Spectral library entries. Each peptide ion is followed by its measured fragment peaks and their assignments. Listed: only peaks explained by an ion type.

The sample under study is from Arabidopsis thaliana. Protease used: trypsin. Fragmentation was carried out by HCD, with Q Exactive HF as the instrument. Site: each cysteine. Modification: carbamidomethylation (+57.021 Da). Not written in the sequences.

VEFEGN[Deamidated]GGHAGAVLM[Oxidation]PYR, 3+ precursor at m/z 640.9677
    102.055 [23%] = Imm-E
    110.071 [9%] = Imm-H
    120.081 [61%] = Imm-F
    136.075 [36%] = Imm-Y
    175.118 [26%] = y1
    201.123 [100%] = a2
    229.118 [84%] = b2
    435.232 [23%] = y3
    622.814 [19%] = y12++
    676.840 [8%] = y14-CH4SO++
    680.325 [6%] = y13++
    708.840 [38%] = y14++
    764.351 [18%] = y15-H2O++
    773.358 [8%] = y15++
    773.854 [10%] = y15++ 13C
    794.419 [17%] = y6
    846.897 [45%] = y16++
    922.472 [17%] = y8
    993.503 [19%] = y9
Assignment confidence: 98%

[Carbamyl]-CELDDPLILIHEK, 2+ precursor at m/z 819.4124
    102.055 [16%] = Imm-E
    110.072 [22%] = Imm-H
    129.102 [77%] = y1-H2O
    130.087 [24%] = y1-NH3
    133.043 [20%] = Imm-C(cam)
    147.113 [62%] = y1
    176.049 [29%] = a1
    204.044 [88%] = b1
    276.159 [15%] = y2
    333.087 [100%] = b2
    413.214 [70%] = y3
    446.171 [27%] = b3
    526.300 [21%] = y4
    639.383 [60%] = y5
    962.594 [56%] = y8
    1077.624 [18%] = y9
    1192.656 [48%] = y10
Assignment confidence: 90%

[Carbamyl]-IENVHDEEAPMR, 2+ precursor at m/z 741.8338
    102.055 [10%] = Imm-E
    110.071 [22%] = Imm-H
    129.102 [25%] = a1
    157.097 [22%] = b1
    175.119 [25%] = y1
    226.081 [8%] = int EN-H2O
    244.092 [34%] = int EN
    286.141 [12%] = b2
    383.152 [6%] = b3-NH3
    386.187 [6%] = y3-NH3
    400.185 [42%] = b3
    403.210 [24%] = y3
    474.247 [34%] = y4
    492.713 [40%] = y8++
    499.253 [7%] = b4
    542.239 [6%] = y9++
    599.271 [26%] = y10++
    603.299 [6%] = y5
    654.783 [9%] = b11++
    663.794 [11%] = y11++
    732.330 [23%] = y6
    733.325 [41%] = p-NH3++
    847.356 [49%] = y7
    966.397 [6%] = y8-H2O
    984.420 [100%] = y8
    1083.502 [8%] = y9
    1197.514 [7%] = y10
Assignment confidence: 90%

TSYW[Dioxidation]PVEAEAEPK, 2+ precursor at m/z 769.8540
    129.103 [5%] = y1-H2O
    136.076 [64%] = Imm-Y
    147.113 [4%] = y1
    161.092 [10%] = a2
    169.133 [4%] = int PV-CO
    171.076 [3%] = b2-H2O
    189.087 [15%] = b2
    197.128 [3%] = int PV
    223.108 [4%] = int SY-CO
    226.156 [3%] = y2-H2O
    244.165 [25%] = y2
    251.105 [5%] = int SY
    326.170 [3%] = int PVE
    334.140 [24%] = b3-H2O
    352.148 [5%] = b3
    354.143 [6%] = int YW[Dioxidation]-CO
    355.198 [4%] = y3-H2O
    373.210 [3%] = y3
    382.139 [27%] = int YW[Dioxidation]
    397.207 [3%] = int PVEA
    444.246 [8%] = y4
    469.173 [5%] = int SYW[Dioxidation]
    485.248 [10%] = y9++
    526.250 [3%] = int PVEAE
    542.225 [6%] = a4
    552.206 [3%] = b4-H2O
    570.218 [17%] = b4
    573.290 [5%] = y5
    594.280 [3%] = y10++
    597.286 [4%] = int PVEAEA
    644.324 [10%] = y6
    773.369 [12%] = y7
    872.435 [6%] = y8
    969.488 [100%] = y9
    1170.529 [6%] = y10-NH3
    1187.561 [9%] = y10
    1350.616 [4%] = y11
Assignment confidence: 90%

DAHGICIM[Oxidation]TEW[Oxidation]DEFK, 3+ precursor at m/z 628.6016
    102.055 [23%] = Imm-E
    110.072 [28%] = Imm-H
    120.081 [79%] = Imm-F
    129.103 [42%] = y1-H2O
    130.086 [18%] = y1-NH3
    143.117 [6%] = int GI-CO
    147.113 [31%] = y1
    159.091 [5%] = Imm-W
    171.112 [6%] = int GI
    217.081 [7%] = int DE-CO
    245.076 [17%] = int DE
    277.118 [13%] = int EF
    294.181 [31%] = y2
    324.129 [15%] = b3
    361.660 [37%] = y5-H2O++
    381.153 [17%] = b4
    423.222 [6%] = y3
    466.239 [6%] = a5
    494.237 [22%] = b5
    499.217 [5%] = b9-H2O++
    538.251 [5%] = y4
    654.260 [45%] = b6
    722.314 [100%] = y5-H2O
    740.331 [8%] = y5
    767.349 [44%] = b7
    869.373 [7%] = y6
    914.385 [14%] = b8
    970.416 [29%] = y7
Assignment confidence: 90%

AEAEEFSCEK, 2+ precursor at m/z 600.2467
    102.056 [17%] = Imm-E
    129.102 [11%] = y1-H2O
    147.113 [5%] = y1
    173.092 [80%] = a2
    201.087 [100%] = b2
    272.124 [21%] = b3
    330.129 [10%] = int EAE
    436.186 [11%] = y3
    523.216 [24%] = y4
    670.286 [31%] = y5
    799.328 [31%] = y6
    910.358 [4%] = y7-H2O
    928.368 [20%] = y7
    999.408 [47%] = y8
Assignment confidence: 99%